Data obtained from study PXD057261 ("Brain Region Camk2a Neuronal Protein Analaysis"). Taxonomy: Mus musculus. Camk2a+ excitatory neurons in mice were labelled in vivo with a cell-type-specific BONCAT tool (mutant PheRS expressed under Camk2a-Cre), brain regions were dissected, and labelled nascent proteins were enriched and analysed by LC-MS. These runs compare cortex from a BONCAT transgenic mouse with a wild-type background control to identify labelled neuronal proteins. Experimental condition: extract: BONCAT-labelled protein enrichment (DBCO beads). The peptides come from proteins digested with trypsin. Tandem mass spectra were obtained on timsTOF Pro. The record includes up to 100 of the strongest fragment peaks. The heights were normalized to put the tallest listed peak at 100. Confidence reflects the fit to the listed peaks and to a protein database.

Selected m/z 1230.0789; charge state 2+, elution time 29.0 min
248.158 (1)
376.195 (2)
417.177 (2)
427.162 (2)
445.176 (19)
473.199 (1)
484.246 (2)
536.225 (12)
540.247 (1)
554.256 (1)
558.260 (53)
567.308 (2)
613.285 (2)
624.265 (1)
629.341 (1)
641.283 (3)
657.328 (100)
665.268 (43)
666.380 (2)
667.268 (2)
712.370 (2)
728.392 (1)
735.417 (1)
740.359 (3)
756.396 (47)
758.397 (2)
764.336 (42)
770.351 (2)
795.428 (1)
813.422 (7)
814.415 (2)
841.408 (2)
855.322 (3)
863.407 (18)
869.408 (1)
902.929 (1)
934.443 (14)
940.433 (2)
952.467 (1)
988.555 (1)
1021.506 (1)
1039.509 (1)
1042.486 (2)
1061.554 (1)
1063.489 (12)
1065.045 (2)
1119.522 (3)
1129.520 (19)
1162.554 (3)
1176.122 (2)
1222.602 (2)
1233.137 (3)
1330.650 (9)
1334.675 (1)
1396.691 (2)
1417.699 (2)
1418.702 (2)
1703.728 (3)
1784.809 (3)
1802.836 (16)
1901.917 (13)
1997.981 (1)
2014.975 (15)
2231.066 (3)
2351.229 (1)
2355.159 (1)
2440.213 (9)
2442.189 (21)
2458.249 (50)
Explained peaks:
mz,ion
657.328,b6
558.260,b5
756.396,b7
665.268,y5
764.336,y6
1129.520,b11
445.176,b4
863.407,y7
1802.836,y17
2014.975,y19
934.443,y8
1901.917,y18
536.225,y4
1063.489,y9
1330.650,y12
813.422,b8
1162.554,y10
1042.486,b10
376.195,y3
427.162,b4-H2O
1396.691,b14
540.247,b5-H2O
Match: C[Pyro-carbamidomethyl]STLLVVGDNSPAVEAVVEC[Carbamidomethyl]NSR
Confidence: moderate, 70%
Competing matches: none of these (very low, 30%)
Measured neutral mass: 2458.143 Da